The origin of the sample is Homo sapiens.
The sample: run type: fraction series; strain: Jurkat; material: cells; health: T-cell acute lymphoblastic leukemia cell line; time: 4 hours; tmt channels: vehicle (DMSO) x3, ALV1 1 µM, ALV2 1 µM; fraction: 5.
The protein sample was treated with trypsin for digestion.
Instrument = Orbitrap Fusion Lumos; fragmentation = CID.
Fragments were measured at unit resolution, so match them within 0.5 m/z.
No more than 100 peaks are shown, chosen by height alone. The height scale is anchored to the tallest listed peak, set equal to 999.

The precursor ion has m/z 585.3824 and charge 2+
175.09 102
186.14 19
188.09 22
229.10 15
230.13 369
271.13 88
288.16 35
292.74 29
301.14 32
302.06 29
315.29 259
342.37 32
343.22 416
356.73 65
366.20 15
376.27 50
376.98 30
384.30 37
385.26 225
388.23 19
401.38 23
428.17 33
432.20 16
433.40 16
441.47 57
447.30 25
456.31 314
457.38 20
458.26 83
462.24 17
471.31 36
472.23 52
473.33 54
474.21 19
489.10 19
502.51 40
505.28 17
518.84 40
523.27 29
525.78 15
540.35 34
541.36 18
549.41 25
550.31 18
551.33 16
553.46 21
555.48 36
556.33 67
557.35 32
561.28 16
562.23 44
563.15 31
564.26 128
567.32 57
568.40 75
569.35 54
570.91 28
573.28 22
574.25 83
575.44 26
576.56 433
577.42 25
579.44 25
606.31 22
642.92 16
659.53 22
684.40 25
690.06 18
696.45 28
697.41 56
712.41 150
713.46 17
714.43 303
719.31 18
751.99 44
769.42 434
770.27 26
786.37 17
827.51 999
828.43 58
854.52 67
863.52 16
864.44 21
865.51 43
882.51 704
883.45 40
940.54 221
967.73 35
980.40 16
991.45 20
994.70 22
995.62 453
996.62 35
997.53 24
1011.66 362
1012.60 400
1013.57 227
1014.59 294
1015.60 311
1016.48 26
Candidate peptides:
- (tmt)-IIQQGLIR (99%)
Calculated monoisotopic mass: 1168.7495 Da; Precursor mass error: +0.7 ppm; Backbone bonds with an ion: 6 of 7; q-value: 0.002; Source protein: Transcriptional repressor p66-alpha (GATAD2A, Q86YP4); Location: 286-293; Observed mass: 1168.750 Da; Residues whose order the peaks leave open: none
Fragment annotation:
- 827.51: y7
- 882.51: b6
- 995.62: b7
- 769.42: b5
- 576.56: prec-H2O^2
- 343.22: b1
- 230.13: y4^2
- 456.31: b2
- 714.43: y6
- 315.29: a1
- 712.41: b4
- 175.09: y1
- 271.13: y2-NH3
- 458.26: y4
- 556.33: a3
- 854.52: a6
- 828.43: y7+i
- 567.32: b3-NH3
- 697.41: y6-NH3
- 865.51: b6-NH3
- 883.45: b6+i
- 384.30: y3-NH3
- 288.16: y2
- 996.62: b7+i
- 770.27: b5+i
- 684.40: a4
- 401.38: y3
- 864.44: b6-H2O
- 457.38: b2+i
- 713.46: b4+i